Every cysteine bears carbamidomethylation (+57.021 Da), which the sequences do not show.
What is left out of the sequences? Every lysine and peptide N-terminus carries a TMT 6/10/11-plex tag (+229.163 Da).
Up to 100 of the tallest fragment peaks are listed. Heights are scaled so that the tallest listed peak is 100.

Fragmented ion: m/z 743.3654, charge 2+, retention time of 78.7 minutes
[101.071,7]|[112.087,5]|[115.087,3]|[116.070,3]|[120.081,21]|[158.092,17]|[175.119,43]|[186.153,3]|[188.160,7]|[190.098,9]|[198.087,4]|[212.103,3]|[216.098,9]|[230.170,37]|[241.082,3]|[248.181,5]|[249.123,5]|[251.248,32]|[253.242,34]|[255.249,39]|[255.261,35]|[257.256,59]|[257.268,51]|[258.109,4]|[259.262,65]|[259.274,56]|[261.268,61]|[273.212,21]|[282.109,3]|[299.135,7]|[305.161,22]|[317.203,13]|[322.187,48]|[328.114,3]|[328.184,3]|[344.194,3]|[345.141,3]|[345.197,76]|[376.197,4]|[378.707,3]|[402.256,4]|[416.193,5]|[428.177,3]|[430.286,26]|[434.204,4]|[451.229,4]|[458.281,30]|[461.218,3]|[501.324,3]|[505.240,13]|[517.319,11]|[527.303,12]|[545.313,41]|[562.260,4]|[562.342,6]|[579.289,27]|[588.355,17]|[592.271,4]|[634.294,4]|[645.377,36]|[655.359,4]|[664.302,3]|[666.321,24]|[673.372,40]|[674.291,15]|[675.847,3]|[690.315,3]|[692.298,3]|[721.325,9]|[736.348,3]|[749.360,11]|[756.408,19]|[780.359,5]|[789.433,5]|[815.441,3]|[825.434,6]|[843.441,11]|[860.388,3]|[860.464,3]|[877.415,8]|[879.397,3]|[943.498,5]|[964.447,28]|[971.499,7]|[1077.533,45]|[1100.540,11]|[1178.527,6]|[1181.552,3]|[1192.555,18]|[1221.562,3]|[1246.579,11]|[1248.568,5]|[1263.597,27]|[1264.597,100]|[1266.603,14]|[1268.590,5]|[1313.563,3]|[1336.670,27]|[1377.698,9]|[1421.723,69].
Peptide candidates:
* DISQM(+15.99)SQEFR [confident]
Monoisotopic mass: 1484.7132 Da; Precursor error: +2.0 ppm; Share of listed intensity explained: 42%; Bonds covered: 9 of 9; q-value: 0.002; From protein: NAD(P) transhydrogenase, mitochondrial (MGAL_10B079845, A0A8B6HSX3); Residues: 280-289; Taxon: Mytilus galloprovincialis; Order not fixed by the main ion series: none
Interpreted peaks:
345.197,b1
322.187,y2
1077.533,y9-CH4SO
175.119,y1
545.313,b3
673.372,b4
230.170,cleaved tag
645.377,a4
458.281,b2
964.447,y8-CH4SO
579.289,y4
430.286,a2
666.321,y5
305.161,y2-NH3
120.081,imm(F)
756.408,b5-CH4SO
158.092,y1-NH3
317.203,a1
527.303,b3-H2O
517.319,a3
843.441,b6-CH4SO
749.360,y6-CH4SO
1100.540,b8-CH4SO
877.415,y7-CH4SO
101.071,imm(Q)
971.499,b7-CH4SO
112.087,imm(R-NH3)
562.260,y4-NH3
655.359,b4-H2O
434.204,y3-NH3
451.229,y3
345.141,internal-SQE

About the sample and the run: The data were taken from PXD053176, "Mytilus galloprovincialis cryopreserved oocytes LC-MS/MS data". Taxonomy: Mytilus galloprovincialis. Protein extraction, acetone precipitation, TCEP reduction, iodoacetamide alkylation, trypsin digestion, TMT10plex labelling, multiplexing and pre-fractionation into 8 fractions; LC-ESI-MS/MS on an LTQ Orbitrap Elite. Experimental condition: material: oocytes; multiplexed conditions: seawater control, DMSO 1.5 M, ethylene glycol 1.5 M, each cryoprotectant with flash freezing or monitored slow freezing; fraction: 4. Digestion of the proteins employed trypsin. Spectrometer: LTQ Orbitrap Elite.